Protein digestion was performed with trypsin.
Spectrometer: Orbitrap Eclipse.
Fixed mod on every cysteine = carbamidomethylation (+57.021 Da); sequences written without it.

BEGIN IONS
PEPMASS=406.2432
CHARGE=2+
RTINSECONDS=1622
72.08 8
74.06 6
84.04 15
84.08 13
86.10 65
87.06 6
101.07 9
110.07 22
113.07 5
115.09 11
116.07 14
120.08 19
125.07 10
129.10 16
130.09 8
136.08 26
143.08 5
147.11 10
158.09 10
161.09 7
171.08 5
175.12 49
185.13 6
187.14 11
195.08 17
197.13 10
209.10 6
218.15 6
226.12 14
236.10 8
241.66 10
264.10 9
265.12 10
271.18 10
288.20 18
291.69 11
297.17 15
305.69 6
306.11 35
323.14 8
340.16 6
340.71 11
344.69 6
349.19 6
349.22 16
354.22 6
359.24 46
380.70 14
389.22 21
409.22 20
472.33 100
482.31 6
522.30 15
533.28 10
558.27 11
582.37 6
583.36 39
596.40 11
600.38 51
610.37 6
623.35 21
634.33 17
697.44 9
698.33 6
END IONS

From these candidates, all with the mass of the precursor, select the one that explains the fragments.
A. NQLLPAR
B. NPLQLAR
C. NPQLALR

Answer: C
Number of matched b and y ions: 3 for A, 5 for B and 8 for C.

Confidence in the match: near certain, 99%
Assigned peaks:
m/z 472.33: y4
m/z 86.10: imm(L/I)
m/z 600.38: y5
m/z 175.12: y1
m/z 359.24: y3
m/z 583.36: y5-NH3
m/z 288.20: y2
m/z 195.08: b2-NH3
m/z 349.22: y6(2+)
m/z 84.04: imm(Q-NH3)
m/z 226.12: PQ internal
m/z 340.71: y6-NH3(2+)
m/z 158.09: y1-NH3
m/z 271.18: y2-NH3
m/z 101.07: imm(Q)
m/z 697.44: y6
m/z 323.14: b3-NH3
m/z 87.06: a1
m/z 340.16: b3
m/z 185.13: LA internal